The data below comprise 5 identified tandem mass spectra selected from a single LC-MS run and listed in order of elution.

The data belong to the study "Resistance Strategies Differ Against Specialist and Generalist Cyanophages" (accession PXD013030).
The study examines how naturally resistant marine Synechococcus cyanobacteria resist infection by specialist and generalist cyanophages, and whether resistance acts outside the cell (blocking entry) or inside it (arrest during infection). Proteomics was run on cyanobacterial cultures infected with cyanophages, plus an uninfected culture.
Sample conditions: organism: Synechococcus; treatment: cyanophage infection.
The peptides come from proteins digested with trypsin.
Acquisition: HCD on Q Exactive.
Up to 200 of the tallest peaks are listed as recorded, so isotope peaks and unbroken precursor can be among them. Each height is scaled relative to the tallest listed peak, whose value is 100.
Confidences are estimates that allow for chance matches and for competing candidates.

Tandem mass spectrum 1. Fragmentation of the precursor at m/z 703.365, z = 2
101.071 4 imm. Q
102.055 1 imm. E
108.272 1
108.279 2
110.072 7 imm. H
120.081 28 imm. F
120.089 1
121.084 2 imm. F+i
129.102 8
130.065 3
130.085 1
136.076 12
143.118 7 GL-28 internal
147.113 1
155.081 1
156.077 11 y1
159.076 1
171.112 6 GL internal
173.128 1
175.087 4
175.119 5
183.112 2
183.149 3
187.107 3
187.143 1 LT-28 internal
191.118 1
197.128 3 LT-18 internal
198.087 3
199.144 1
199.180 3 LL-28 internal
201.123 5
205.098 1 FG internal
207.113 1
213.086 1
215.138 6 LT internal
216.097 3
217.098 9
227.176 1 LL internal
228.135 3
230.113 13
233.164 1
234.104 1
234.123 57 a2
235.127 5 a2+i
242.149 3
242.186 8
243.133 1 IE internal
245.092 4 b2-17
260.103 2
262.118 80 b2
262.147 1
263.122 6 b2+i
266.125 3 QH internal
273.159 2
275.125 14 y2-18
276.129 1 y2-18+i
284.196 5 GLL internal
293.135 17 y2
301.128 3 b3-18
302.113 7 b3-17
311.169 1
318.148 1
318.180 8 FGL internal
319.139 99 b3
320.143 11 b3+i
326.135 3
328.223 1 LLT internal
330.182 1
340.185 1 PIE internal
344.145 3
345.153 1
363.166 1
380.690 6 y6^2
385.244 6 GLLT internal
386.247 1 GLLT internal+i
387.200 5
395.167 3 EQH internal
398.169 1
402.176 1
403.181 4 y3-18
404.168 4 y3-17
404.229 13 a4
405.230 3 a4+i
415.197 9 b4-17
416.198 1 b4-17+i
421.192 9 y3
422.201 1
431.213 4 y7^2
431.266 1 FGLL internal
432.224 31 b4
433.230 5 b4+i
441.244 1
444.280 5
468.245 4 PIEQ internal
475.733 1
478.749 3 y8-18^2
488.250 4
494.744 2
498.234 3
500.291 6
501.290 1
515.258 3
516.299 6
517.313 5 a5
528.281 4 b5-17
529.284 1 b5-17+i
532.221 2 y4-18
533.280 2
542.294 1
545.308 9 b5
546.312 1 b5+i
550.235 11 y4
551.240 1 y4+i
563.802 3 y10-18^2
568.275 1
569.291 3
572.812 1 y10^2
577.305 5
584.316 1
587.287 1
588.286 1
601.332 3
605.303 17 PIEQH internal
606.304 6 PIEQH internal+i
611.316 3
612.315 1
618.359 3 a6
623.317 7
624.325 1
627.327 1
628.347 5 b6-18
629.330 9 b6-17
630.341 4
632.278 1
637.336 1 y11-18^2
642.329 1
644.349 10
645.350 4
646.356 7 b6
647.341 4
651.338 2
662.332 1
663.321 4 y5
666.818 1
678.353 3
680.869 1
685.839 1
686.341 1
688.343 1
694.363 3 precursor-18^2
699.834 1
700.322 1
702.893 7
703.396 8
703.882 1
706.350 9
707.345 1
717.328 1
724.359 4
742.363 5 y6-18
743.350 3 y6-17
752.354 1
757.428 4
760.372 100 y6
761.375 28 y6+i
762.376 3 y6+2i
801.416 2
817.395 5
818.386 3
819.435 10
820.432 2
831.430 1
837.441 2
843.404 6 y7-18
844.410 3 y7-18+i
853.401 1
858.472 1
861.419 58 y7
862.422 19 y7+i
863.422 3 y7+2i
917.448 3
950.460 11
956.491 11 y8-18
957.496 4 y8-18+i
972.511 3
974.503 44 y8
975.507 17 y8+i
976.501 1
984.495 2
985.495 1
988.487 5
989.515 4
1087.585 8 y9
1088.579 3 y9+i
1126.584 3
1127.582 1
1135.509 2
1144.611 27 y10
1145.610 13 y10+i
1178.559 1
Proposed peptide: NFGLLTPIEQHH, probability 0.99
Share of listed intensity explained: 74%
Cleavages seen: 10 of 11
Cleavage: one end was not made by the enzyme

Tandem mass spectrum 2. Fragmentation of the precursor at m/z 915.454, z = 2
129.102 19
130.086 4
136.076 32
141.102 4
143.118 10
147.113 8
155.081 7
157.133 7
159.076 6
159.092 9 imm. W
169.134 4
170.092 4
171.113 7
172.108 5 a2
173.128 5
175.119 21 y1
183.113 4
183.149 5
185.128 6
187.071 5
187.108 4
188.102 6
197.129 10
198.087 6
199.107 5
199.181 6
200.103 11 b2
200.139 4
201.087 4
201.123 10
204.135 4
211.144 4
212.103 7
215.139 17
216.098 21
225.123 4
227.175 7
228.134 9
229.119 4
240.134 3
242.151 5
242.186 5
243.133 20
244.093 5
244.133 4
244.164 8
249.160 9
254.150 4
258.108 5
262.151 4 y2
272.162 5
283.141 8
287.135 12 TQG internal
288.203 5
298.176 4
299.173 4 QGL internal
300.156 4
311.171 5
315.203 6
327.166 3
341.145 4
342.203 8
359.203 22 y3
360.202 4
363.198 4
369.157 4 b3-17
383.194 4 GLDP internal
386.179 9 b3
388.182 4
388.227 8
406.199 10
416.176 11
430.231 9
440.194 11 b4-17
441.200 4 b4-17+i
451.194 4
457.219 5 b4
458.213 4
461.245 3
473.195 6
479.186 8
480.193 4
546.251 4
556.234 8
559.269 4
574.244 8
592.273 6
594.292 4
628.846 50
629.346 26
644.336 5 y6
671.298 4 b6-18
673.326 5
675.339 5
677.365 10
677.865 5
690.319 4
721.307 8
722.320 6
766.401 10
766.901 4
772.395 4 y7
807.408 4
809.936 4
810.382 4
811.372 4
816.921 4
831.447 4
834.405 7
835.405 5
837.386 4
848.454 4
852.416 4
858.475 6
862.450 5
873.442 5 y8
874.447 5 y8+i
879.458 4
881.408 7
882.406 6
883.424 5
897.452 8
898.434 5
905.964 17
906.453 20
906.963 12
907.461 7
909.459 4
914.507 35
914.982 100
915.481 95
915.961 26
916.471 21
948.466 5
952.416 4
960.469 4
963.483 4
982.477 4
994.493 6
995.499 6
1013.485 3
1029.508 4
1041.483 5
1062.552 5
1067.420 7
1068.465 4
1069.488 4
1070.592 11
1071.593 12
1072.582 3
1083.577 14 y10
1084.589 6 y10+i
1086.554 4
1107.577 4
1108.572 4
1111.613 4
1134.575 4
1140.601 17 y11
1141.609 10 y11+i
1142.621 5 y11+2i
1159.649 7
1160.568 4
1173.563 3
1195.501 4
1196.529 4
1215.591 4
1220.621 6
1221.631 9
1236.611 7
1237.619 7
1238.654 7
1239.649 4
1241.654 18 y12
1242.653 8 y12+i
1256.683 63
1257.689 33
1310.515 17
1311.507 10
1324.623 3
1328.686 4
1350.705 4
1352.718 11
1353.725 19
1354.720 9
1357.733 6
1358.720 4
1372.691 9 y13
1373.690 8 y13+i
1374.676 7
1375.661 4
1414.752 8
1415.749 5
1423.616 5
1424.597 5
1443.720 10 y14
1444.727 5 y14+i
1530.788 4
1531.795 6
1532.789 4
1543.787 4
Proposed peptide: QAWAMTGPITQGLDPSR as its M+1 isotope, probability 0.98
Share of listed intensity explained: 15%
Cleavages seen: 12 of 16

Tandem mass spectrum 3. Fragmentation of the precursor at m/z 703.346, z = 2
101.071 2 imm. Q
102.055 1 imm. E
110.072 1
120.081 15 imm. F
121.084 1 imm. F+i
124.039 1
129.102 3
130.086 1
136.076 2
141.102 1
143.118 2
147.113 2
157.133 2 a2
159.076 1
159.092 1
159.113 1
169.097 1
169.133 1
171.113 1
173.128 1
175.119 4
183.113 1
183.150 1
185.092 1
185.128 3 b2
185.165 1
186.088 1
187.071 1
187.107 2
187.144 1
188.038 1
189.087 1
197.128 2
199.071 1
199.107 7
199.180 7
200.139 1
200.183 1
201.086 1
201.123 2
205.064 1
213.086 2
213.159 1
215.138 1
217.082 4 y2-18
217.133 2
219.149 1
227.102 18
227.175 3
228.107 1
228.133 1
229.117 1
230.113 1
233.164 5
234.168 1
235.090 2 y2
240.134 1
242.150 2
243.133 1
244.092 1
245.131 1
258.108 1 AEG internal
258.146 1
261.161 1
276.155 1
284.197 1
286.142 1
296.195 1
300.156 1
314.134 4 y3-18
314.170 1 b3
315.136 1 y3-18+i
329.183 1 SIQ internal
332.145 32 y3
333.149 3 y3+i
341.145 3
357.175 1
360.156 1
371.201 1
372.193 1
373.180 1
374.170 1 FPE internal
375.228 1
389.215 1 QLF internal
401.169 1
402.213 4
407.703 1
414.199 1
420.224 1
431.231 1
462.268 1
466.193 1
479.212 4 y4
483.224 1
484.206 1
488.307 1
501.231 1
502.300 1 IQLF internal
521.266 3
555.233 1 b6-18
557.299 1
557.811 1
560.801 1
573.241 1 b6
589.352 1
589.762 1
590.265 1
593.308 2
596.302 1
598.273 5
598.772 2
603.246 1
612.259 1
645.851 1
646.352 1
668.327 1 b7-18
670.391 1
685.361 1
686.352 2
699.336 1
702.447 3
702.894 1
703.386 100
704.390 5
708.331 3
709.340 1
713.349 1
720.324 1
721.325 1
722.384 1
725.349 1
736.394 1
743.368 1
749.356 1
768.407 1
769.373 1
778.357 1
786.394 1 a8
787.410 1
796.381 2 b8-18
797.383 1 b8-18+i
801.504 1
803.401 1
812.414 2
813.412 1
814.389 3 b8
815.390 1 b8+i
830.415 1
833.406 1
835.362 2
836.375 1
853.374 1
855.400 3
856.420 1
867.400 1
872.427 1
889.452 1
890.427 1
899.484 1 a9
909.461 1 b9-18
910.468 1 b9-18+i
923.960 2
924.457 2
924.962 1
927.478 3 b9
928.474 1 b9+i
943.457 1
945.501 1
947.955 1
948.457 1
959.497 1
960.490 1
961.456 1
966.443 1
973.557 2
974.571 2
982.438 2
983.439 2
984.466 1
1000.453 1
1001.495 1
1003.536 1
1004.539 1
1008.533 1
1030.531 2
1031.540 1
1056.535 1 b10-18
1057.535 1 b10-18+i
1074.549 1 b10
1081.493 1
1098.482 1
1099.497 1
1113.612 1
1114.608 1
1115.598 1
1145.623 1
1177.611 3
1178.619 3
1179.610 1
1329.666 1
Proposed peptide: LAEGN[+0.9840]SIQLFPES, probability 0.95
Share of listed intensity explained: 23%
Cleavages seen: 7 of 12

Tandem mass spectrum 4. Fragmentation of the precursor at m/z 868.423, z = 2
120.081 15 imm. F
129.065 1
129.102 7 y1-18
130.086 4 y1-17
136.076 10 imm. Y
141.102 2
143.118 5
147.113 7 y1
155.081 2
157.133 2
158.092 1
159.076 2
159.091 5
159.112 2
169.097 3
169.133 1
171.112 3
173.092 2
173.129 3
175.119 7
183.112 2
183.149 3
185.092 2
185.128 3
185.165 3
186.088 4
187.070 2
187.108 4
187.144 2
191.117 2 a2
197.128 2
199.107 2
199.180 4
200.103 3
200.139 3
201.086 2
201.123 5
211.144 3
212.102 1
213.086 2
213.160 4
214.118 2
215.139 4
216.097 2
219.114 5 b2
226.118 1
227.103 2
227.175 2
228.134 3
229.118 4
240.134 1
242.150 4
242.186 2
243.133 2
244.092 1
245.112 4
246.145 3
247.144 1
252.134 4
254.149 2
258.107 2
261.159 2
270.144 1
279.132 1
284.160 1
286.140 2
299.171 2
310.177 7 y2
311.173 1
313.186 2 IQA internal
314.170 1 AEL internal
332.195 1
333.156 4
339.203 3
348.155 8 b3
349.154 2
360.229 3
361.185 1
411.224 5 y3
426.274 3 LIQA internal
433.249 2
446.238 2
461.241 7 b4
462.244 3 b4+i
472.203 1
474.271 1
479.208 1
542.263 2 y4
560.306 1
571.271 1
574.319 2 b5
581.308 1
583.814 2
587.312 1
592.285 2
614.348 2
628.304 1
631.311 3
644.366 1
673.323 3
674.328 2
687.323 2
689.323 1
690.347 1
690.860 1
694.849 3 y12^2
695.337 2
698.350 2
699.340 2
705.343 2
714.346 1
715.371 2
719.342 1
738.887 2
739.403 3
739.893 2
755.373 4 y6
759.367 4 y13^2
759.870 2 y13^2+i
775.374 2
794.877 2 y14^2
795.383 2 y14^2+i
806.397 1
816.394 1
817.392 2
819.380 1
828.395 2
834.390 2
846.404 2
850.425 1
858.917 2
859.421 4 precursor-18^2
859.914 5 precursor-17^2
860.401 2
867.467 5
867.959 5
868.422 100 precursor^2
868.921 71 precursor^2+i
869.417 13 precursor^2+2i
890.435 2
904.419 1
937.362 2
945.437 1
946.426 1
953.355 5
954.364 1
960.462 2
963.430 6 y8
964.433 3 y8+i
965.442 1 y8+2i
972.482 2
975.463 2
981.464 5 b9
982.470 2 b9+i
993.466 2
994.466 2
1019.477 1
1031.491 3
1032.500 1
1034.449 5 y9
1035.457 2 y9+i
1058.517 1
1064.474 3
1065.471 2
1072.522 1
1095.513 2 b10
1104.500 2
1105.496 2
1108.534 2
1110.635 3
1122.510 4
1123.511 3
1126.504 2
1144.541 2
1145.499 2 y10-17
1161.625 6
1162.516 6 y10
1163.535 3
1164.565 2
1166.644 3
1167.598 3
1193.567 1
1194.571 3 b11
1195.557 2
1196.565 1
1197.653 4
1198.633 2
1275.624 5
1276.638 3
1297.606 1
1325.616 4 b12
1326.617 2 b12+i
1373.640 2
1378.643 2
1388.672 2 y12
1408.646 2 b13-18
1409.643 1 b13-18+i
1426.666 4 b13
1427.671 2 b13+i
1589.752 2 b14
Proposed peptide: FAELIQAADNVMTYK and a sodium ion in place of a proton (+21.982 Da), position not fixed by the fragments, probability 0.90

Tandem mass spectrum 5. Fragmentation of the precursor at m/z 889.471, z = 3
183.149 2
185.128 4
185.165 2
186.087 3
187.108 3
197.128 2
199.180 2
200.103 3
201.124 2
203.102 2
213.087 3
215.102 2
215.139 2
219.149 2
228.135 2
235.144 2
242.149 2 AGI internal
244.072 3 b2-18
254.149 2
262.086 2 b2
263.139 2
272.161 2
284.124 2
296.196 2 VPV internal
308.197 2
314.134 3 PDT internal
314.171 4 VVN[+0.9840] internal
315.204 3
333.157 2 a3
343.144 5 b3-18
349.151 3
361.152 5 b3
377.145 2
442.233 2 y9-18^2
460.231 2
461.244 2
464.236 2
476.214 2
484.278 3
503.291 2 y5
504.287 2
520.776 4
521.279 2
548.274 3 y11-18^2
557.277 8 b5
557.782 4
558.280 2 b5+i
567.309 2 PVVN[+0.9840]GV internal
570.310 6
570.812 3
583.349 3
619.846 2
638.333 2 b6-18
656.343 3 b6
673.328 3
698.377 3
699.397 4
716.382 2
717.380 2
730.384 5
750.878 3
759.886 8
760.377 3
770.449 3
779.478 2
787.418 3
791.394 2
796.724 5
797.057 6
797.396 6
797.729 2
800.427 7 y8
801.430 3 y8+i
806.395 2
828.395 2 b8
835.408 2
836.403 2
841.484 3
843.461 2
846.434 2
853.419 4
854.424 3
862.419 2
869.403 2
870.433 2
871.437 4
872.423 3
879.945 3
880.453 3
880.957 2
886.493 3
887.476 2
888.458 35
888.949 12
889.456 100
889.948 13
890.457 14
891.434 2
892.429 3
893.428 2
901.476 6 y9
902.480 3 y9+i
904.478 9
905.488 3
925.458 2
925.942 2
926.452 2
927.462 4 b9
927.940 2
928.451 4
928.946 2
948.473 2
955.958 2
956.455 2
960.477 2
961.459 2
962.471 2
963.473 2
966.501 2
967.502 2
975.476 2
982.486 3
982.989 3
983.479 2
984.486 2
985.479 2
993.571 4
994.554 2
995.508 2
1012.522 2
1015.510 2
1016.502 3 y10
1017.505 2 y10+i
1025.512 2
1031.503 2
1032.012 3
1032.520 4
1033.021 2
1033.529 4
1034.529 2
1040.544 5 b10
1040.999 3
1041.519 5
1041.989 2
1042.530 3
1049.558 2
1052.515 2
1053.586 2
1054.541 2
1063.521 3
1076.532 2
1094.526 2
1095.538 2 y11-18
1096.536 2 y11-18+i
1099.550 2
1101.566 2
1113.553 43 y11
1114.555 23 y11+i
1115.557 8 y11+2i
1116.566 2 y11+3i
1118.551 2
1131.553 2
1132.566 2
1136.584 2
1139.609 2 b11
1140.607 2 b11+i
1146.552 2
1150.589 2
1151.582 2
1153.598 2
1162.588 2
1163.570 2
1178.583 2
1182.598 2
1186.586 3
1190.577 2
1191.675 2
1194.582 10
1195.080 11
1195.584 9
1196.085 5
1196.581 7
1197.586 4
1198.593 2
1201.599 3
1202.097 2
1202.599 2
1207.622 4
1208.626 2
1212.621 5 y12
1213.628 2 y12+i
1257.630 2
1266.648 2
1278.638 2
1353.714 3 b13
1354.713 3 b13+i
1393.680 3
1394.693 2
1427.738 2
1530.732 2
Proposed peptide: C[+57.0215]TVPVVN[+0.9840]GVLVVDVVPDTPAESAGIR as its M+2 isotope, probability 0.90
Share of listed intensity explained: 23%
Cleavages seen: 15 of 25